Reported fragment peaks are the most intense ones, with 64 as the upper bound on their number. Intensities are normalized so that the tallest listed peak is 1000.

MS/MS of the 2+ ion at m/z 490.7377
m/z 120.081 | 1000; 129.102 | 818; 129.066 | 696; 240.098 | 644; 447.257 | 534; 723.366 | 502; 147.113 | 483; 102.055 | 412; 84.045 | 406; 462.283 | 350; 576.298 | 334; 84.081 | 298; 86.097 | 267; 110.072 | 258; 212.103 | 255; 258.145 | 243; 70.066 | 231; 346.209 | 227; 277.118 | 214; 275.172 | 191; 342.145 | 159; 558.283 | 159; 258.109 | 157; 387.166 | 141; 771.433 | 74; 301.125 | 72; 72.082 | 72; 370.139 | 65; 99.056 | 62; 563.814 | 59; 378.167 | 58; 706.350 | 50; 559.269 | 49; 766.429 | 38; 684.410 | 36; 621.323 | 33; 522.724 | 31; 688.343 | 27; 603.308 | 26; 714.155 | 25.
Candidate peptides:
1) EQFETAQK | 99%
Modified residues: none
Calculated mass: 979.4611 Da
Bond coverage: 6 of 7
From protein: Disks large homolog 5 (Dlg5, E9Q9R9)
Position in protein: 1870-1877
Measured neutral mass: 979.461 Da
Order not fixed by the main ion series: E1-Q2
Peak labels:
120.081: immonium F
129.102: y1-H2O
240.098: b2-H2O
447.257: y4
723.366: y6
147.113: y1
102.055: a1
84.045: immonium E-H2O
576.298: y5
84.081: immonium K-NH3
258.145: y2-NH3
346.209: y3
277.118: FE internal
275.172: y2
558.283: y5-H2O
258.109: b2
387.166: b3-H2O
378.167: FET internal
559.269: y5-NH3

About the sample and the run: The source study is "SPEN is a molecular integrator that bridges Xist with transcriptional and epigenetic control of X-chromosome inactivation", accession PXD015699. Species: Mus musculus. Experimental condition: material: nuclear extract; extract: GFP-trap immunoprecipitate. Proteolysis was carried out with trypsin. Spectra from Q Exactive HF-X, fragmentation method HCD.